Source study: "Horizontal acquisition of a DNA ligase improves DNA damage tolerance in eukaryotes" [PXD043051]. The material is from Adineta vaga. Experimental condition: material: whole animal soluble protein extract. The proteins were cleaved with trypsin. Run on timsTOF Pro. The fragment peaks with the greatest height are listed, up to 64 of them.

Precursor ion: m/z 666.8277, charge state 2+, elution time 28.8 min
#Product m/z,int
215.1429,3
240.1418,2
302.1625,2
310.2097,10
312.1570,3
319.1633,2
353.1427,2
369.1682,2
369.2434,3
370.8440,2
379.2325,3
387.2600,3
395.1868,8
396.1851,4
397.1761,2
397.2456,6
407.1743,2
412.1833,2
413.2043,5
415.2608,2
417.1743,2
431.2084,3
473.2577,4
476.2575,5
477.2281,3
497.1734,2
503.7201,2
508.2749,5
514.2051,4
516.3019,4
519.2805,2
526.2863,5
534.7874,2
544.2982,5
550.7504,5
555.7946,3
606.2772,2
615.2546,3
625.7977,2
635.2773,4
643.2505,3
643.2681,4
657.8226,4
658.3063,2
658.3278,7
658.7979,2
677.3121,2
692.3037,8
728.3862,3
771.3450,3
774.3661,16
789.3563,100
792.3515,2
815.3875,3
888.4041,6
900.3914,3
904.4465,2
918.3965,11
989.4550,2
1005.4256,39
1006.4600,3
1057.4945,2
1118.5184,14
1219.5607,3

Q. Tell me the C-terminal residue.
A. K = lysine.

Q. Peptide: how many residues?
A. 12 amino acid residues.

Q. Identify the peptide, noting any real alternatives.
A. LTLTDPGC(+57.02)AQEK [99%]

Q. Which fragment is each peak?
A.
635.2773 → y5
692.3037 → y6
789.3563 → y7
395.1868 → y7^2
1005.4256 → y9
1118.5184 → y10
1219.5607 → y11
215.1429 → b2
544.2982 → b5
1057.4945 → b10
771.3450 → y7-18
550.7504 → y10-18^2
310.2097 → b3-18
526.2863 → b5-18
516.3019 → a5
657.8226 → precursor-18^2
658.3063 → precursor-17^2
514.2051 → internal PGC(+57.02)AQ
643.2505 → internal PGC(+57.02)AQE

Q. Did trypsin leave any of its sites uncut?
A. Count: 0.

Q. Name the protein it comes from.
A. Amine oxidase (EDS130_LOCUS34, A0A813M658, Adineta ricciae), residues 207 to 218 (shared; other genes: 6).

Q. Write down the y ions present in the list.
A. y5, y6, y7, y9, y10 and y11.